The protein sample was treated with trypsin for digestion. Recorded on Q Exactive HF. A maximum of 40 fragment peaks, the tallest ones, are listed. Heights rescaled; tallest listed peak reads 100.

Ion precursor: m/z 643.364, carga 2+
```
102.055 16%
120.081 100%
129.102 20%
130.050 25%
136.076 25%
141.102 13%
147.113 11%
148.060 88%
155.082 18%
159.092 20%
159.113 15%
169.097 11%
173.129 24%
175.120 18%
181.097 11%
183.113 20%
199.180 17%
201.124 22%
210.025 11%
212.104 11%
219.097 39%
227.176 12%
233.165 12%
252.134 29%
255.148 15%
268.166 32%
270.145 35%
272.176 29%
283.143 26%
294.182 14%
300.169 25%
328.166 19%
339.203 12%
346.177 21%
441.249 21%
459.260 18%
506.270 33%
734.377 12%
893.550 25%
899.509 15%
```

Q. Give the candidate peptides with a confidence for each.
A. ISSVPTFLFFK
Certainty: very high, 99%

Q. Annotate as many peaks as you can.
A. 120.08 F immonium, 270.15 b3-H2O, 173.13 a2, 201.12 b2, 346.18 int(PTF), 441.25 y3, 183.11 b2-H2O, 129.10 y1-H2O, 328.17 int(PTF-H2O), 459.26 int(PTFL), 899.51 y7, 294.18 y2, 147.11 y1

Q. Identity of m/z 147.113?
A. Ion: y1. m/z: 147.113. Corresponds to the last residue (K), charge 1+.

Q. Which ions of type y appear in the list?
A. y1, y2, y3 and y7.

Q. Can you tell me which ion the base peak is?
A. The ion F immonium gives the peak at m/z 120.081; it corresponds to the immonium ion of phenylalanine.

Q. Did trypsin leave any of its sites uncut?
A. No, none.